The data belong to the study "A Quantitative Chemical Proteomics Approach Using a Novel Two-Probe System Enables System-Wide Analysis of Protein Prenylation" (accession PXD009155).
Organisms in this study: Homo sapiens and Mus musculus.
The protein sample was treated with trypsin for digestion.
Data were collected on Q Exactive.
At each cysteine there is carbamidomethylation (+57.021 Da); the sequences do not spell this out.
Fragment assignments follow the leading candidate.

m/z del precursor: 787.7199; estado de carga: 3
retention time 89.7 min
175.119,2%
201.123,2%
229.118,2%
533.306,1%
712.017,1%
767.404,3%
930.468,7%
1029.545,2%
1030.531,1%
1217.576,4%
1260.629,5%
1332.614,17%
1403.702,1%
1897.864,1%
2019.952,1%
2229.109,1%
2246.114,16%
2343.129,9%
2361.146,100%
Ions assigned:
m/z 175.12: y1 +R
m/z 533.31: y5
m/z 767.40: y7 +SF
m/z 930.47: y8 +Y
m/z 1029.55: y9 +V
m/z 2019.95: y17
m/z 2246.11: y19 +IL
m/z 229.12: b2 +DI
m/z 1217.58: b10
m/z 1332.61: b11 +D
m/z 2229.11: y19-NH3
m/z 1897.86: b16-H2O
m/z 201.12: a2
m/z 2361.15: precursor
Suggested sequence: DILNQIT(+79.97)KPNDVYSFSLASR (0.80)
Precursor neutral mass: 2360.138 Da